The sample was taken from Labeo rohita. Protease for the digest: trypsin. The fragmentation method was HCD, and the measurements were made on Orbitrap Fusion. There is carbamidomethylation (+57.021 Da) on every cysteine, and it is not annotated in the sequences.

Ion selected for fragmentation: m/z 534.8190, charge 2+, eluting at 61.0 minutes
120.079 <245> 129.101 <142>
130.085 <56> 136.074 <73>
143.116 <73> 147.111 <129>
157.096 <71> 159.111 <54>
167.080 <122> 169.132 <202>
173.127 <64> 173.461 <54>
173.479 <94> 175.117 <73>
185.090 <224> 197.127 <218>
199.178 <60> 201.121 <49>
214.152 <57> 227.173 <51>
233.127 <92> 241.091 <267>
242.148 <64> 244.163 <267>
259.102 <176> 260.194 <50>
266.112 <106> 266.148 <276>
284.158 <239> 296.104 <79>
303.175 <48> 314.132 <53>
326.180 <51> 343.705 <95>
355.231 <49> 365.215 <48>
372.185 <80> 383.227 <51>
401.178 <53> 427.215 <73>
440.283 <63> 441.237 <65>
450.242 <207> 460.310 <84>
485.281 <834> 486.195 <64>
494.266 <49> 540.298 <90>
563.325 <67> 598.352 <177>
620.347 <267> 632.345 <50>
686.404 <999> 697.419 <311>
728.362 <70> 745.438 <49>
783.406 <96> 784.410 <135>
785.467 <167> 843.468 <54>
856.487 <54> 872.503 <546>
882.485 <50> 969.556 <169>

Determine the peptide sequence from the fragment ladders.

Precursor at m/z 534.8190 and 2+, hence neutral mass 1067.623 Da.

From the C-terminus, the y series, with water plus one proton (19.018) as its origin:
y1 147.111: +128.093 = K
y2 260.194: +113.083 = L/I
y4 460.310: +200.116 = perhaps L/I + S, or T + V (order unknown)
y6 686.404: +226.094 = perhaps E + P (order unknown)
y7 785.467: +99.063 = V
y8 872.503: +87.036 = S
y9 969.556: +97.053 = P
Taking the last y ion from MH+ leaves 99.07 = V

b series (read from the N-terminus; start 1.007, a proton):
b2 197.127: +196.120 = perhaps P + V (order unknown)
b3 284.158: +87.031 = S
b4 383.227: +99.069 = V

What the steps support is VPSV<gap 226.094><gap 200.116>LK; they leave the rest open. Mass does not tell L from I, so L stands for either.

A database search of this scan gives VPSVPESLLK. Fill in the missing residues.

- PE: calculated 226.095, observed 226.094
- SL: calculated 200.116, observed 200.116
Its calculated mass is 1067.623 Da, and the precursor gives 1067.623.

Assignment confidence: 99%
Ion assignments:
- y1-H2O+, 129.101
- y1-NH3+, 130.085
- y1+, 147.111
- internal-PS-CO, 157.096
- internal-PS-H2O, 167.080
- a2+, 169.132
- internal-SL-CO, 173.127
- internal-PS, 185.090
- b2+, 197.127
- internal-LL-CO, 199.178
- internal-SL, 201.121
- internal-LL, 227.173
- y2+, 260.194
- b3-H2O+, 266.148
- b3+, 284.158
- internal-PES, 314.132
- y6++, 343.705
- a4+, 355.231
- b4-H2O+, 365.215
- b4+, 383.227
- internal-PESL, 427.215
- y4+, 460.310
- y9++, 485.281
- internal-PESLL, 540.298
- y6+, 686.404
- y7+, 785.467
- y8+, 872.503
- y9+, 969.556